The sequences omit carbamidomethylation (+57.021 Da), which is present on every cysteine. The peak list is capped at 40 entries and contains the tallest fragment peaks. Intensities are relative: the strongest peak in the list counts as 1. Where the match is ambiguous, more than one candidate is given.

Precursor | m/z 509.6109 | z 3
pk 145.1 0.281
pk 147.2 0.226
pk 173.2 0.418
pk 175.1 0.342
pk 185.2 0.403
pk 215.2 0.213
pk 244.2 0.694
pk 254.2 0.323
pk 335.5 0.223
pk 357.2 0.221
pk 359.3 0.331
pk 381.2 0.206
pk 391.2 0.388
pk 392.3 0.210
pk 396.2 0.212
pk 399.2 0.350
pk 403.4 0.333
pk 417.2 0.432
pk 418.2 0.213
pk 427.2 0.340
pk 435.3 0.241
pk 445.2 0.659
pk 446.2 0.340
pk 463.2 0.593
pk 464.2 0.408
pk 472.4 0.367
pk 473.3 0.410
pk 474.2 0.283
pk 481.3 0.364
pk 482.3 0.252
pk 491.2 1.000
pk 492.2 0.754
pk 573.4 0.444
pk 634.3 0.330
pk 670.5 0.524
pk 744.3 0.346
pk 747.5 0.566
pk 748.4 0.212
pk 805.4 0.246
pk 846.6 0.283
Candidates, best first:
#1 VFCHAELPTLLAR 99%
PTMs: only the fixed ones
Chemical formula: C69H111N19O18S
Calculated monoisotopic mass: 1525.8075 Da
Precursor error: +2.2 ppm
Intensity explained: 17%
Bond coverage: 6 of 12
Source protein: Protein-serine/threonine kinase (TB927.1.1000, Q4GZB8)
Location: 79-91
Organism: Trypanosoma brucei
Neutral mass: 1525.811 Da
Stretches of unproven order: V1-E6, L11-A12
Fragment annotation: 670.5 is y6, 573.4 is y5, 472.4 is y4, 744.3 is b6, 175.1 is y1, 359.3 is y3, 335.5 is y6^2

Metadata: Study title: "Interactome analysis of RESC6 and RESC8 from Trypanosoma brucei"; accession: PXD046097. The analysed material came from Trypanosoma brucei. Sample details: strain: procyclic form 29-13; material: mitochondrial extract; extract: streptavidin pulldown of biotinylated proteins; genotype: RESC6-TurboID, RESC14 RNAi. The sample was digested using trypsin. Spectra were recorded on Orbitrap Fusion Lumos using HCD fragmentation. Fragment tolerance: 0.5 m/z.